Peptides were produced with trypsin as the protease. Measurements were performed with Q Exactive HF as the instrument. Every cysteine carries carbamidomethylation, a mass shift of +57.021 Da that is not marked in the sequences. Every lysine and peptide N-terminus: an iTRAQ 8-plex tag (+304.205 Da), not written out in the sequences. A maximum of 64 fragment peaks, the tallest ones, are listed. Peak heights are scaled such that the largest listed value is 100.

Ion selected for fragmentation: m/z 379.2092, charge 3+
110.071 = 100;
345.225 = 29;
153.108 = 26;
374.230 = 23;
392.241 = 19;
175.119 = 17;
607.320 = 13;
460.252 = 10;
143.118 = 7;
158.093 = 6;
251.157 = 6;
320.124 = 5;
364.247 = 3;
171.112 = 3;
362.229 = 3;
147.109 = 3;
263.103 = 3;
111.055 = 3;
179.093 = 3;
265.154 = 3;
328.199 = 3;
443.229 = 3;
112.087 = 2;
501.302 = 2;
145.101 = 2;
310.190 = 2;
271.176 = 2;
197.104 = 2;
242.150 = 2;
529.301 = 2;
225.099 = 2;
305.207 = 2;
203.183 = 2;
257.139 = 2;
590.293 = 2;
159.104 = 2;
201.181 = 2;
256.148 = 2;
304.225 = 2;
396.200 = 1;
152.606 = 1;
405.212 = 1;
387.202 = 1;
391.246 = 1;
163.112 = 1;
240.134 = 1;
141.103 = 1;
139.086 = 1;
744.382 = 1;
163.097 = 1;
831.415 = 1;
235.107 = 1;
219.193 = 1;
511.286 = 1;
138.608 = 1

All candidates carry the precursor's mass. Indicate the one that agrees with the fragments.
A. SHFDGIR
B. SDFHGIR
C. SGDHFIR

Result: A, SHFDGIR. Matches (b and y ions) = 9 for A, 5 for B and 3 for C.

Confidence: near certain, 98%
Marked peaks: immonium H at 110.071 | immonium R-NH3 at 112.087 | int(GI-CO) at 143.118 | y1-NH3 at 158.093 | int(GI) at 171.112 | y1 at 175.119 | int(FD-CO) at 235.107 | b2-H2O 2+ at 256.148 | int(FD) at 263.103 | b2 2+ at 265.154 | y2-NH3 at 271.176 | int(FDG) at 320.124 | y3-NH3 at 328.199 | y3 at 345.225 | a1 at 364.247 | b4-H2O 2+ at 387.202 | b1 at 392.241 | b4 2+ at 396.200 | y4-NH3 at 443.229 | y4 at 460.252 | a2 at 501.302 | b2-H2O at 511.286 | b2 at 529.301 | y5-NH3 at 590.293 | y5 at 607.320 | y6 at 744.382